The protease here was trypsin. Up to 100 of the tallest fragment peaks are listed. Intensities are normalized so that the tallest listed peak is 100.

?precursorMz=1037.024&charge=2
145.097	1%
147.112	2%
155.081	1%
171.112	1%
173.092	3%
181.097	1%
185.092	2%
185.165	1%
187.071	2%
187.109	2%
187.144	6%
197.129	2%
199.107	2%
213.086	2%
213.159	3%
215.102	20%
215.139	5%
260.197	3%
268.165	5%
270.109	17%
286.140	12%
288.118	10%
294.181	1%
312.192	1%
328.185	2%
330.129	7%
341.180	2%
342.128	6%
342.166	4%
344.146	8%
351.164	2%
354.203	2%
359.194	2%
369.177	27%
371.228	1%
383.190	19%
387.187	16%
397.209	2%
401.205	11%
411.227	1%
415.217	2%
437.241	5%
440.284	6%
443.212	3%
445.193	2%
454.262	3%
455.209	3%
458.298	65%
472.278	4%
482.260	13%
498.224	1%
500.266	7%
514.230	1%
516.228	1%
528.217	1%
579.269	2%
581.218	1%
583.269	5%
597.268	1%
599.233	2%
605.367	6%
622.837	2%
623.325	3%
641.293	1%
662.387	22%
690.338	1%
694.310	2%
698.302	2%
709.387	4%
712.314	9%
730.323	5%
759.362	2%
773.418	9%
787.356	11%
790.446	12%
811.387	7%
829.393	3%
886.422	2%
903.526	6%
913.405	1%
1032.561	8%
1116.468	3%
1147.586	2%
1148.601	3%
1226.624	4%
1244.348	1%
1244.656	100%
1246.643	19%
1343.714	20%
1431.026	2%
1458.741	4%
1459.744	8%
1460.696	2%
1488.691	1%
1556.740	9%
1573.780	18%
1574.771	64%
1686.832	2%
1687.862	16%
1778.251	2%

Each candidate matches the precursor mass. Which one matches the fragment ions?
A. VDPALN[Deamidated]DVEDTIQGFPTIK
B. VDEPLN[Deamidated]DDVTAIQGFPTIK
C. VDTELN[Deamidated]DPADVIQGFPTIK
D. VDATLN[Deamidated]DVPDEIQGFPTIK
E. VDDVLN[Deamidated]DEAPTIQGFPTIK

D.

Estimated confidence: strong, 95%
Fragment assignments: 145.097 (int. AT-CO), 147.112 (y1), 155.081 (int. AT-H2O), 171.112 (int. PT-CO), 173.092 (int. AT), 181.097 (int. PT-H2O), 185.092 (int. PD-CO), 187.071 (int. DA), 187.109 (a2), 187.144 (int. TL-CO), 197.129 (int. VP), 199.107 (int. PT), 213.086 (int. PD), 215.102 (b2), 215.139 (int. TL), 260.197 (y2), 270.109 (int. DAT-H2O), 286.140 (b3), 288.118 (int. DAT), 294.181 (int. PTI-H2O), 312.192 (int. PTI), 330.129 (int. N[Deamidated]DV), 342.128 (int. PDE), 344.146 (int. LN[Deamidated]D), 359.194 (a4), 369.177 (b4-H2O), 387.187 (b4), 401.205 (int. DATL), 440.284 (y4-H2O), 443.212 (int. LN[Deamidated]DV), 445.193 (int. TLN[Deamidated]D), 458.298 (y4), 472.278 (a5), 482.260 (b5-H2O), 500.266 (b5), 583.269 (int. PDEIQ), 605.367 (y5), 622.837 (y11 2+), 662.387 (y6), 712.314 (b7-H2O), 730.323 (b7), 773.418 (y7-NH3), 790.446 (y7), 811.387 (b8-H2O), 829.393 (b8), 903.526 (y8), 1032.561 (y9), 1147.586 (y10), 1226.624 (y11-H2O), 1244.656 (y11), 1343.714 (y12), 1458.741 (y13), 1556.740 (y14-NH3), 1573.780 (y14), 1686.832 (y15)